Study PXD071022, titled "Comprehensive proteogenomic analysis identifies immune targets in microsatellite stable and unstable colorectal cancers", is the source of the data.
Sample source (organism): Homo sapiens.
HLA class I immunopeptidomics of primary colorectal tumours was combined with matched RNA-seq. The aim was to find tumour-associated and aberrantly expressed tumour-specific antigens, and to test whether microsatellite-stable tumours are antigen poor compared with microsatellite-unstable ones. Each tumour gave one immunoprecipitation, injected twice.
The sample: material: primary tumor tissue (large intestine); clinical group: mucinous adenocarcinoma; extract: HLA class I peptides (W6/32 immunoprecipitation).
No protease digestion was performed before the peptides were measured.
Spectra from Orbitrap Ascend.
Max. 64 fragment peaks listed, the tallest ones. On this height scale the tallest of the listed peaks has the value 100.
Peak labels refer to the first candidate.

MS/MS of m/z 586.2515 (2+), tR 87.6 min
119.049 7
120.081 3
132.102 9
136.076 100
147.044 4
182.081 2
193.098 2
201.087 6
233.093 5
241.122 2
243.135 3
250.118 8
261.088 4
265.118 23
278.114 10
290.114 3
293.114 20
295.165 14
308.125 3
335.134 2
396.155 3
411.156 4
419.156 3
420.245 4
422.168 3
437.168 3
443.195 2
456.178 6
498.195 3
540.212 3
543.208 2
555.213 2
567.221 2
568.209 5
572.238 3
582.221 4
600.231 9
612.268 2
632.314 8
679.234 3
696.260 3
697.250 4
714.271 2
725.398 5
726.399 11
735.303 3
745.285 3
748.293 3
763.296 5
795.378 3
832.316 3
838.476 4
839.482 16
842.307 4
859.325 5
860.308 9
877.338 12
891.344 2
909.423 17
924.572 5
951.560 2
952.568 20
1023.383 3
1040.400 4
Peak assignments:
y1	132.10
imm. Y	136.08
internal YN-CO	250.12
a2	265.12
internal YN	278.11
internal YSG-H2O	290.11
b2	293.11
y2	295.17
internal YSG	308.13
internal GYN	335.13
internal SGYN	422.17
internal EYSG	437.17
b3	456.18
internal GYNY	498.20
b4	543.21
a5	572.24
b5-H2O	582.22
b5	600.23
y5-NH3	612.27
a6	735.30
b6-H2O	745.29
b6	763.30
b7-H2O	859.33
b7-NH3	860.31
b7	877.34
b8-NH3	1023.38
b8	1040.40
Proposed peptide: YEYSGYNYL
Reliability: 0.99
Other candidates: none close
Elemental formula: C56H70N10O18
Mass error: +1.3 ppm
Matched intensity: 60%
Bond coverage: 7 of 8
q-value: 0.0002
Protein match: Ethanolamine kinase 1 (ETNK1, Q9HBU6)